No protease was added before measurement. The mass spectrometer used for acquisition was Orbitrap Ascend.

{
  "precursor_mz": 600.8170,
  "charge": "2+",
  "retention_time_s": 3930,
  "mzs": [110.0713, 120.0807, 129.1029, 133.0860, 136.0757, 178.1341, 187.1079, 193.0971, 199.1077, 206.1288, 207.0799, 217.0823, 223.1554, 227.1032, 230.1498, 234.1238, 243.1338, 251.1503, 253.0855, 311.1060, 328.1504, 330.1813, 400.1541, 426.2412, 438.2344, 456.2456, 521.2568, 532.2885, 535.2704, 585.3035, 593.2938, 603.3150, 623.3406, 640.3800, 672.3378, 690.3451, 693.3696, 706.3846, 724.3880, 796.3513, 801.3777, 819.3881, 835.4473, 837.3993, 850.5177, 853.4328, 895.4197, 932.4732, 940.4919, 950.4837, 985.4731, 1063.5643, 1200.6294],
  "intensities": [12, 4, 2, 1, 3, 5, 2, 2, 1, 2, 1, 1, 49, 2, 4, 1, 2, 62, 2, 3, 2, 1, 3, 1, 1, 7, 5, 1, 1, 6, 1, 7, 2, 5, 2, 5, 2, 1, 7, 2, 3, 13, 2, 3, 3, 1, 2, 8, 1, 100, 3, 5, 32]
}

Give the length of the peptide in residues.
10 residues.

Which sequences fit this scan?
- HLPETKFSEL 99%

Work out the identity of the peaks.
m/z 110.0713: imm. H
m/z 120.0807: imm. F
m/z 199.1077: PE-CO internal
m/z 217.0823: SE internal
m/z 223.1554: a2
m/z 227.1032: PE internal
m/z 230.1498: TK internal
m/z 243.1338: y2-H2O
m/z 251.1503: b2
m/z 328.1504: PET internal
m/z 456.2456: PETK internal
m/z 532.2885: y9++
m/z 535.2704: b9++
m/z 603.3150: PETKF internal
m/z 623.3406: y5
m/z 690.3451: PETKFS internal
m/z 706.3846: b6
m/z 724.3880: y6
m/z 835.4473: b7-H2O
m/z 853.4328: y7
m/z 932.4732: y8-H2O
m/z 940.4919: b8
m/z 950.4837: y8
m/z 1063.5643: y9
m/z 1200.6294: p

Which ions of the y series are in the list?
y5, y6, y7, y8 and y9.